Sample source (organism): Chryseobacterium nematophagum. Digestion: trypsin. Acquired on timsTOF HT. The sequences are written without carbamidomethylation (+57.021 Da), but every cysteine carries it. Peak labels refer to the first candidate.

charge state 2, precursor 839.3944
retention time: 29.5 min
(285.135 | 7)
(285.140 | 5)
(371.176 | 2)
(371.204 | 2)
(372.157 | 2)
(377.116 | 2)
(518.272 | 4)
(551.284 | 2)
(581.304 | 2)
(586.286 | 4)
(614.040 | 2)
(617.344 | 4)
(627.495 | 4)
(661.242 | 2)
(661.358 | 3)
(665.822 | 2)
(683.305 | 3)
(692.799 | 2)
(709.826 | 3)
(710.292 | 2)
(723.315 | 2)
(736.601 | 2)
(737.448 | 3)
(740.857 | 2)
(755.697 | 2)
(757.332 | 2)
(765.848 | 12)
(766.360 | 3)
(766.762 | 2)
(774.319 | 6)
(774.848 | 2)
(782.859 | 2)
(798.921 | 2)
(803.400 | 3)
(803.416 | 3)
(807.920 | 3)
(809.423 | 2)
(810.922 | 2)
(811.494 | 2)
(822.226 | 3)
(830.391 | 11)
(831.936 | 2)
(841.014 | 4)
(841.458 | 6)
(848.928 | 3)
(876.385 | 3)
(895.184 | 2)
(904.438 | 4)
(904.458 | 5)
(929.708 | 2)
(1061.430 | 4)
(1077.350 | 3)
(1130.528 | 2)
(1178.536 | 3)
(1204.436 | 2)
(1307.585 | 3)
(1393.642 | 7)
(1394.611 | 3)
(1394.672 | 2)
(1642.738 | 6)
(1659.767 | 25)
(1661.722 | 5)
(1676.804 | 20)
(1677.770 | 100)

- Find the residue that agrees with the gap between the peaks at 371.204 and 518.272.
  A residue mass of 147.068, that of phenylalanine (F), matches the observed gap of 147.068.

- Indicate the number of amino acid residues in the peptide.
  The peptide has 14 residues.

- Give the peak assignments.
  y3 +HSK (371.204), y4 +F (518.272), y5 +V (617.344), y7 +GE (803.400), y8 +T (904.458), y12 (1393.642), y13++ +H (765.848), b2 +FH (285.135), b5 +SEC (661.242), b6 +I (774.319), b9 +TGE (1061.430), b11 +VF (1307.585), b13-H2O++ (757.332), precursor-H2O++ (830.391), precursor (1677.770)

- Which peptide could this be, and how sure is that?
  FHSECITGEVFHSK
Confidence: 99%

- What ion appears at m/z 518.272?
  m/z 518.272 corresponds to y4, i.e. the last 4 residues (FHSK), charge 1+.